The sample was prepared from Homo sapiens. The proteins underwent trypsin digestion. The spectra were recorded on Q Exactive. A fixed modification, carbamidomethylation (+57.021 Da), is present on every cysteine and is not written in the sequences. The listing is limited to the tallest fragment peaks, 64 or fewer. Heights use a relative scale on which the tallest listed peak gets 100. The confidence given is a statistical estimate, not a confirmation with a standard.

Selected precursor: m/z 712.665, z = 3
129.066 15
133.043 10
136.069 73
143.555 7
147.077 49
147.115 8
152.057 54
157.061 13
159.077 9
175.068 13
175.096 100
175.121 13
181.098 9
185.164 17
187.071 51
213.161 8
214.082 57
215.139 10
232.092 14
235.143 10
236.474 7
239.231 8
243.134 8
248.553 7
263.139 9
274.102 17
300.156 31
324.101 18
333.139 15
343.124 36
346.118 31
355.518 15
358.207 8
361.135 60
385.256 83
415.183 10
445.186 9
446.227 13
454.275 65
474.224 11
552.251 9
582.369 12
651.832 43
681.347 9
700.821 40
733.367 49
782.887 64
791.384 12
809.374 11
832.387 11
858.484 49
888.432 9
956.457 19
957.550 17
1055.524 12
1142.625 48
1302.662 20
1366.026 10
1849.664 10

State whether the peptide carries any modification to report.
Yes. Present: phosphorylation on S15.

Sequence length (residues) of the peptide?
Residues: 18.

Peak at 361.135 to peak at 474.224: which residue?
For a gap of 113.089, the match is leucine or isoleucine (L/I), with residue mass 113.084.

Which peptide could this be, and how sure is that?
SSGEIVYCGQVFEKS[Phospho]PLR, near certain, 99%

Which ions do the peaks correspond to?
175.121 (y1); 385.256 (y3); 552.251 (y4); 956.457 (y7); 1055.524 (y8); 700.821 (y11++); 888.432 (y14++); 175.068 (b2); 232.092 (b3); 361.135 (b4); 474.224 (b5); 454.275 (y4-H3PO4); 582.369 (y5-H3PO4); 791.384 (y6-H2O); 858.484 (y7-H3PO4); 957.550 (y8-H3PO4); 1142.625 (y10-H3PO4); 1302.662 (y11-H3PO4); 651.832 (y11-H3PO4++); 733.367 (y12-H3PO4++); 782.887 (y13-H3PO4++); 157.061 (b2-H2O); 214.082 (b3-H2O); 343.124 (b4-H2O); 147.077 (a2); 333.139 (a4); 446.227 (a5); 159.077 (internal GE-CO); 185.164 (internal IV-CO); 187.071 (internal GE); 213.161 (internal IV); 215.139 (internal EI-CO); 235.143 (internal VY-CO); 243.134 (internal EI); 263.139 (internal VY); 274.102 (internal SGE); 300.156 (internal GEI); 324.101 (internal YC); 346.118 (internal CGQ); 445.186 (internal CGQV); 133.043 (immonium C(cam))

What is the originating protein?
Large ribosomal subunit protein eL20 (RPL18A, Q02543), residues 57 to 74.

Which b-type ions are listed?
b2, b3, b4 and b5.

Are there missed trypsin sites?
1, C-terminal to K14.